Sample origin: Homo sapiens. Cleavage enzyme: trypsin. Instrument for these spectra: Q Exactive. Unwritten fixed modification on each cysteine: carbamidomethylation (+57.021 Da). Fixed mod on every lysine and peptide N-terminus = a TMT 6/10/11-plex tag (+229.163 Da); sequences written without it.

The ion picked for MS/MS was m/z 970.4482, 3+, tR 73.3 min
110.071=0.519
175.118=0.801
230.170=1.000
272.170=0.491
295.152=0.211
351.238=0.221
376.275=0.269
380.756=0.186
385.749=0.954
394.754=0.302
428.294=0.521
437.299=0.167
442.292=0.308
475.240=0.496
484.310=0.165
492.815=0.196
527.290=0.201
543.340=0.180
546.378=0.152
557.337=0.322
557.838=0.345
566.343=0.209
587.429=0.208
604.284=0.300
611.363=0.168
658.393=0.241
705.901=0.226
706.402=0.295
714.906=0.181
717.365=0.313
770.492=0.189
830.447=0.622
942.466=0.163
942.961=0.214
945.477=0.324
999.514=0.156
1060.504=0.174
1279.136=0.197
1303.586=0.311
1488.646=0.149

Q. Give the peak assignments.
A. 175.12 y(1); 475.24 y(3); 604.28 y(4); 717.37 y(5); 830.45 y(6); 945.48 y(7); 1060.50 y(8); 1303.59 y(10); 587.43 b(1); 351.24 b(2)²⁺; 295.15 y(2)-NH3; 770.49 b(3)-H3PO4; 385.75 b(3)-H3PO4²⁺; 442.29 b(4)-H3PO4²⁺; 492.82 b(5)-H3PO4²⁺; 557.34 b(6)-H3PO4²⁺; 110.07 imm. H; 230.17 tag ion; 557.84 b(6)-H3PO4²⁺ M+1

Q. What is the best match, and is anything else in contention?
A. KNS(ph)ITEIS(ph)DNEDDLLEYHR - 90%; KNSIT(ph)EIS(ph)DNEDDLLEYHR - 5%
These differ only in where the modification sits.